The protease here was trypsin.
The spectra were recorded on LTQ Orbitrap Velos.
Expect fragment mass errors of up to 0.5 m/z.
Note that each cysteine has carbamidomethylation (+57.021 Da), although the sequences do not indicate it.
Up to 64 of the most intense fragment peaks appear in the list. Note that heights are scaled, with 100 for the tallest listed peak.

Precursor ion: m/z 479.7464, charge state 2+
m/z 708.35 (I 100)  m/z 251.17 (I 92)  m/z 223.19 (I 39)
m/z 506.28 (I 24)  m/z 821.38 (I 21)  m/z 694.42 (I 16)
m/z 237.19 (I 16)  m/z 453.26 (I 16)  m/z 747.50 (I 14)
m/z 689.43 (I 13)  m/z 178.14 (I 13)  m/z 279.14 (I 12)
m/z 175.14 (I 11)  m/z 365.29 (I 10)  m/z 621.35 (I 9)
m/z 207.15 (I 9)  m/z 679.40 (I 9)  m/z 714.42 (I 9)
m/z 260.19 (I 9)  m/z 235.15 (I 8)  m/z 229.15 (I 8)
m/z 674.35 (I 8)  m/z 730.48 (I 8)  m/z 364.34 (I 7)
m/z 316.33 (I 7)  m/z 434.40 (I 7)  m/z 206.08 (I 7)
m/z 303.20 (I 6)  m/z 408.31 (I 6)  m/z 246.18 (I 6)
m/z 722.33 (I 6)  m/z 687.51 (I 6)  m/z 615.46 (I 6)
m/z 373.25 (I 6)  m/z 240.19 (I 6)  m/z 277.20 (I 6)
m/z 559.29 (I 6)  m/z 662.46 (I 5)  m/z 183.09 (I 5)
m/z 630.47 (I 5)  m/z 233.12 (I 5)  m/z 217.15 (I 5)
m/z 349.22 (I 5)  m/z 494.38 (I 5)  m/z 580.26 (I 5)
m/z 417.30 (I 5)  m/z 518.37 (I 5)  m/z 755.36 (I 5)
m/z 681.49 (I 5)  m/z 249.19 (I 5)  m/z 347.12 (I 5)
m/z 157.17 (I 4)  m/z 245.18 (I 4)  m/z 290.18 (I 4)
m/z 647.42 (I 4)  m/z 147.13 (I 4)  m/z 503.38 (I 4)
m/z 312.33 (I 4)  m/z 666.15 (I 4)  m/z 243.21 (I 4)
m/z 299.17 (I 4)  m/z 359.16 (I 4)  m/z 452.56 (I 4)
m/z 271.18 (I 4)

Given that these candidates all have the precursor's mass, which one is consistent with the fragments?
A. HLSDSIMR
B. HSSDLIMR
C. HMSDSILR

HLSDSIMR, choice A.

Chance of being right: 99%
Annotated peaks: y6 (708.35), b2 (251.17), a2 (223.19), y4 (506.28), y7 (821.38), b4 (453.26), y1 (175.14), y5 (621.35), b2-H2O (233.12), y1-H2O (157.17)